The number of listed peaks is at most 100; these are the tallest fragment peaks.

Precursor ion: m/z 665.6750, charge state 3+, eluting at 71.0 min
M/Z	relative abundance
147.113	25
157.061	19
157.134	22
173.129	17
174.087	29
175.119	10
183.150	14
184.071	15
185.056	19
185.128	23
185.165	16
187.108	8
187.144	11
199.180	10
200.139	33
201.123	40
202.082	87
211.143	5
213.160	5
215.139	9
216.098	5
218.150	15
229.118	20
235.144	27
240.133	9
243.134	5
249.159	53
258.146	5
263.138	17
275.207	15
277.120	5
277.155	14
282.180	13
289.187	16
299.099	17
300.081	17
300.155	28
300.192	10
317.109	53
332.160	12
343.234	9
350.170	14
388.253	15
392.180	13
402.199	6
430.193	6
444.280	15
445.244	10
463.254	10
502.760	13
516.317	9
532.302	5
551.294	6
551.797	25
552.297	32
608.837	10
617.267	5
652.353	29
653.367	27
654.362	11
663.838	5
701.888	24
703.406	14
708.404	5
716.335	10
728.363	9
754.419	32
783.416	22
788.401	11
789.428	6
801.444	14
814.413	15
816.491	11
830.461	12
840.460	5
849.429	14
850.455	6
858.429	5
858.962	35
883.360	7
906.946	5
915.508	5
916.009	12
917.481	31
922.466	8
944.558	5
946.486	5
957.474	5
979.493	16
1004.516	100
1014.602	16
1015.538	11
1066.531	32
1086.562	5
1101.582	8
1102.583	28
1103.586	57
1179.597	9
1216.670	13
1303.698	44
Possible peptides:
#1 NSDIYVSLVSYTHQVAAK, almost certain
Mods: none
Chemical formula: C89H139N23O29
Precursor mass error: -3.9 ppm
Bonds covered: 16 of 17
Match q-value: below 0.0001
Observed mass: 1994.003 Da
Residues whose order the peaks leave open: N1-S2
Identified fragments: {"y1": 147.113, "y2": 218.150, "y3": 289.187, "y4": 388.253, "y5": 516.317, "y6": 653.367, "y7": 754.419, "y8": 917.481, "y9": 1004.516, "y9²⁺": 502.760, "y10": 1103.586, "y10²⁺": 552.297, "y11": 1216.670, "y11²⁺": 608.837, "y12": 1303.698, "y12²⁺": 652.353, "y13²⁺": 701.888, "y14²⁺": 783.416, "b2": 202.082, "b3": 317.109, "b4": 430.193, "y2-H2O": 200.139, "y2-NH3": 201.123, "y10-NH3": 1086.562, "b2-H2O": 184.071, "b2-NH3": 185.056, "b3-H2O": 299.099, "b3-NH3": 300.081, "a2": 174.087, "a4": 402.199, "int. LV-CO": 185.165, "int. VS": 187.108, "int. LV": 213.160, "int. DI": 229.118, "int. YV-CO": 235.144, "int. IY-CO": 249.159, "int. YV": 263.138, "int. IY": 277.155, "int. VSL-H2O": 282.180, "int. VSL": 300.192, "int. YVS-H2O": 332.160, "int. YVS": 350.170, "int. DIY": 392.180, "int. IYVS": 463.254}

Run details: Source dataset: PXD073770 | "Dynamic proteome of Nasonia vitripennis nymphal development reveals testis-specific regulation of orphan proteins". The sample material stems from Nasonia vitripennis. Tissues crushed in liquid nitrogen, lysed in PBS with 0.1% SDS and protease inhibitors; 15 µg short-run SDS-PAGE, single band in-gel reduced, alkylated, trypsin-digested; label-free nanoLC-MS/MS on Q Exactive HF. Proteolysis was carried out with trypsin. MS used: Q Exactive HF.